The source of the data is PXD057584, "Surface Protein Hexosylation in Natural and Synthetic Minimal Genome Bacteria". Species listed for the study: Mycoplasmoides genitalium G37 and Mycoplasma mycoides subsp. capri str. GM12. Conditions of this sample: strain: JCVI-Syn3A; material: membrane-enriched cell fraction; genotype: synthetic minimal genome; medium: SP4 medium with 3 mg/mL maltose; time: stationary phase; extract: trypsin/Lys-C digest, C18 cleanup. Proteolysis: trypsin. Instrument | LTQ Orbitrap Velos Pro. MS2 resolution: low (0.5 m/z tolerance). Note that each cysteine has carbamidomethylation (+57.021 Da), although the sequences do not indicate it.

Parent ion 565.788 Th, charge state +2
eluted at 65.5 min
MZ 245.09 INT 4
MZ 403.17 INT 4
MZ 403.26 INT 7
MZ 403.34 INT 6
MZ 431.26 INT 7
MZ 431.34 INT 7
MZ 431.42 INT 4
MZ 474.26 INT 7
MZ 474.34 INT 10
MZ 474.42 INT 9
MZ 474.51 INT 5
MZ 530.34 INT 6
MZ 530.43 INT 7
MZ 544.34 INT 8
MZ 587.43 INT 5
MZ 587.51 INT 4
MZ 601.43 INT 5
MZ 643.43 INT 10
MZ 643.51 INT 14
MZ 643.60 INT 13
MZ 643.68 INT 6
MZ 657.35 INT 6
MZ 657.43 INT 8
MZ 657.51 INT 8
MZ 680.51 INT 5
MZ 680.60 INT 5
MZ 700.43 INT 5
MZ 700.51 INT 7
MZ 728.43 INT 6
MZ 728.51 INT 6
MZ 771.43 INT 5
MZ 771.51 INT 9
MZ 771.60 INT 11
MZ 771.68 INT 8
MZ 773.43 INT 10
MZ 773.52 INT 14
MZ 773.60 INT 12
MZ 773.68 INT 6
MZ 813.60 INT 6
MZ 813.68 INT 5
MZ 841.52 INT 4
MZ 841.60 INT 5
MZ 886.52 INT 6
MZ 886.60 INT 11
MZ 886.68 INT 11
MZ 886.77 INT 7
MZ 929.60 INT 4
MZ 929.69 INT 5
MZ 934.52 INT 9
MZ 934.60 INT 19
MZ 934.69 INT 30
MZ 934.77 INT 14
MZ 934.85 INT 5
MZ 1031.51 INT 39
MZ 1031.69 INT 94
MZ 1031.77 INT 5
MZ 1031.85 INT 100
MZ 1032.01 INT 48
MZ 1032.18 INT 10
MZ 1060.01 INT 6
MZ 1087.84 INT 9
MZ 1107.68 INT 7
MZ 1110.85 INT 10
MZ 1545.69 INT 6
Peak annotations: y7 at 773.52, y8 at 886.68, y4 at 474.34, b6 at 657.43, b5 at 544.34, y3 at 403.26, a7 at 700.51, a8 at 813.60, b7 at 728.51, y5 at 587.43, b8 at 841.60, b2 at 245.09
Best hit: DEIDALALDR
Probability: 0.80
Alternative assignments: none in contention
Measured neutral mass: 1129.561 Da